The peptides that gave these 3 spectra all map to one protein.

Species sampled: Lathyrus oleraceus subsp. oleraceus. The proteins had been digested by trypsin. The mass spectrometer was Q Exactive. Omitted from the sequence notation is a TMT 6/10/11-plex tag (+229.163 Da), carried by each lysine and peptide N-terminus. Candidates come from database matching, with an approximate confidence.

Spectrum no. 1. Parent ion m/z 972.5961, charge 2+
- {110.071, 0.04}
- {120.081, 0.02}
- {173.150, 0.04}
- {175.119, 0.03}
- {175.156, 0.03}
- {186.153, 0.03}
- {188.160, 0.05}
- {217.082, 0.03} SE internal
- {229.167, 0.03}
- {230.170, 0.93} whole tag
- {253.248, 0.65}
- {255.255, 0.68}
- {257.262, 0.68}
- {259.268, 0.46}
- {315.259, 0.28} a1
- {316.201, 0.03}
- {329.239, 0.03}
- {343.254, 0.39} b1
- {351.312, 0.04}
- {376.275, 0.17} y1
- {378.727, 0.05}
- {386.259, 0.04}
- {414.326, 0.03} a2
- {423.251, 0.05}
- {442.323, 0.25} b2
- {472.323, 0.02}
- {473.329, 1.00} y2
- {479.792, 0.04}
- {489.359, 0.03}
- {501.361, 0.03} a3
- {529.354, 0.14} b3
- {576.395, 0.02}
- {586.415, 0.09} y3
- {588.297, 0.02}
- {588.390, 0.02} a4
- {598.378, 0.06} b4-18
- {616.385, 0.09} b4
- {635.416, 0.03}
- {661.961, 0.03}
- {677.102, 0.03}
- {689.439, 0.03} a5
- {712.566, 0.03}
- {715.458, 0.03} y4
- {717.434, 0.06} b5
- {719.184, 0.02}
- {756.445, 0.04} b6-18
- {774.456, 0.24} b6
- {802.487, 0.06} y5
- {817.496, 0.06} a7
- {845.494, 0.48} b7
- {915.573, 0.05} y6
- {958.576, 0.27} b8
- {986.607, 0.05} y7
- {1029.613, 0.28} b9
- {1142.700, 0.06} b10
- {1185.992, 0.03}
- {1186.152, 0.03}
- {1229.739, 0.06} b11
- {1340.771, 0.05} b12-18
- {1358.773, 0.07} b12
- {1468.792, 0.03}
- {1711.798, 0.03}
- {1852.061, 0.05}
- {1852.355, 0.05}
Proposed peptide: IVSSTGALALSEIPK
Confidence: 99%
Alternative assignments: none in contention

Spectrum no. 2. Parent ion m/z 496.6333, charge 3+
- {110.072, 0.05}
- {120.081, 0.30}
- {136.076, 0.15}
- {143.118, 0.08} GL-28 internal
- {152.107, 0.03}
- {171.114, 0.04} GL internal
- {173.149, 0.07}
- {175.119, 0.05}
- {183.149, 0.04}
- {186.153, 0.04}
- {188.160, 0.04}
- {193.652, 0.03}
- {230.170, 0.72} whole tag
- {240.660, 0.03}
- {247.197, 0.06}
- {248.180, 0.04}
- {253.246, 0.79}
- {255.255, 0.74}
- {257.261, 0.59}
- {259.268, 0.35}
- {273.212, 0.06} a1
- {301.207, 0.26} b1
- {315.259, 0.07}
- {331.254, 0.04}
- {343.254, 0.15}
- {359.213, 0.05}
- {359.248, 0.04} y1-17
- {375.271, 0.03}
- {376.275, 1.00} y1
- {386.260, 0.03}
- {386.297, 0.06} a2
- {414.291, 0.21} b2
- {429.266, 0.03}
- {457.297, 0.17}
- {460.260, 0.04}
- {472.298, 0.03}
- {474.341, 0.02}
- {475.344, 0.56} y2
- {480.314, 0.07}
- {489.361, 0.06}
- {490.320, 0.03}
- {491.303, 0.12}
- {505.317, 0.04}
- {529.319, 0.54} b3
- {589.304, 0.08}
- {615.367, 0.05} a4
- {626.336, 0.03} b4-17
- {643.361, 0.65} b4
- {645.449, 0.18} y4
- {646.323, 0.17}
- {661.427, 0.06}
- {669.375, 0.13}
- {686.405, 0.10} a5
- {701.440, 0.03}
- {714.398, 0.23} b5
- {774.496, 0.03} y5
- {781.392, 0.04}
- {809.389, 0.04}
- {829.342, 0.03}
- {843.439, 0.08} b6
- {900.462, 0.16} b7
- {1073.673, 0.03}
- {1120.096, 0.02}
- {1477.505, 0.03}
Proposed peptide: AIDNAEGLVK
Confidence: 99%
Alternative assignments: none in contention

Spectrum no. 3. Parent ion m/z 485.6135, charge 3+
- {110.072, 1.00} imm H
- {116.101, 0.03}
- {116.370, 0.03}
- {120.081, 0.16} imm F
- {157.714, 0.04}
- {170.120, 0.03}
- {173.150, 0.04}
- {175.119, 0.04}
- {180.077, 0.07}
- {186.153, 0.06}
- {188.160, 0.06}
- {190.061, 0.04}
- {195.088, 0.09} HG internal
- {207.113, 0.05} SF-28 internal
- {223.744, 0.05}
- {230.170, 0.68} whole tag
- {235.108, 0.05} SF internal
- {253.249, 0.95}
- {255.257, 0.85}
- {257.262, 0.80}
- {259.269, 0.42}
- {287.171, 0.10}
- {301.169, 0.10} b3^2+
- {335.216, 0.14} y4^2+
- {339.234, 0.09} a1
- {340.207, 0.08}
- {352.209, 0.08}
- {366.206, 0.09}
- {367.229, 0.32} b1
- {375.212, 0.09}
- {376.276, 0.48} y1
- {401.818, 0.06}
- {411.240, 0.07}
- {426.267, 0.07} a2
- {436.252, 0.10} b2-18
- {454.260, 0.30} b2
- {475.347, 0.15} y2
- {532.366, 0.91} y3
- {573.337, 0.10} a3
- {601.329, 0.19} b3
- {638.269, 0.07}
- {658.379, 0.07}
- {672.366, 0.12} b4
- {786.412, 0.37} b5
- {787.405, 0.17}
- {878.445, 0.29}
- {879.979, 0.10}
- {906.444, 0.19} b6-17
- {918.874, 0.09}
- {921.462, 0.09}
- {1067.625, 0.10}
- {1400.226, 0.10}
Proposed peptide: HSFANHGVK
Confidence: 99%
Alternative assignments: none in contention

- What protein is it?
  Dihydrolipoyl dehydrogenase, mitochondrial (LPD, P31023, Pisum sativum).

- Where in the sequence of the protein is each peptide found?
  HSFANHGVK (99-107), IVSSTGALALSEIPK (195-209), AIDNAEGLVK (424-433).

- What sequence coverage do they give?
  Residue count: 34 covered of 501 total (7%).